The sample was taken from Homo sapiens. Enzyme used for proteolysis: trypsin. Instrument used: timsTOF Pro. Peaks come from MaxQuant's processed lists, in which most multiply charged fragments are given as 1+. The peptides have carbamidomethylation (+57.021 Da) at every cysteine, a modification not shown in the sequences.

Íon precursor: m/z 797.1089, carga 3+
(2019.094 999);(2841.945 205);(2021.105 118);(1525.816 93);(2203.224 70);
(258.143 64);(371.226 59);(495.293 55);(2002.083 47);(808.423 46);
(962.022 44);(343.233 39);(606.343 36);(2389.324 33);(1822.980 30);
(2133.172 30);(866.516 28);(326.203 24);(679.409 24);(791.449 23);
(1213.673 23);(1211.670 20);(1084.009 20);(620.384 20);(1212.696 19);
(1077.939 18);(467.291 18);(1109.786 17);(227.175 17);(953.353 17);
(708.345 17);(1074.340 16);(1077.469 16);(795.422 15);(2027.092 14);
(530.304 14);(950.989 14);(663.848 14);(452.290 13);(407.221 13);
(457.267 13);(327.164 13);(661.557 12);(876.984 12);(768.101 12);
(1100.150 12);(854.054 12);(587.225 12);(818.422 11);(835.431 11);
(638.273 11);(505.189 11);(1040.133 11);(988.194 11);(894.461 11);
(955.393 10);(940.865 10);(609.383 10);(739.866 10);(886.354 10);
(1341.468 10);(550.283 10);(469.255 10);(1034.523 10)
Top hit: SVALPVAQVPTDPGHFSVLLDVK
Reliability: favoured
Assignments: 227.175 is internal LL | 258.143 is b3 | 343.233 is a4 | 371.226 is b4 | 457.267 is y4-NH3 | 495.293 is internal PVAQV | 606.343 is y11 2+ | 620.384 is b7-H2O | 663.848 is y12 2+ | 791.449 is parent-NH3 3+ | 1211.670 is y11 | 1822.980 is y17 | 2002.083 is y19-NH3 | 2019.094 is y19 | 2203.224 is y21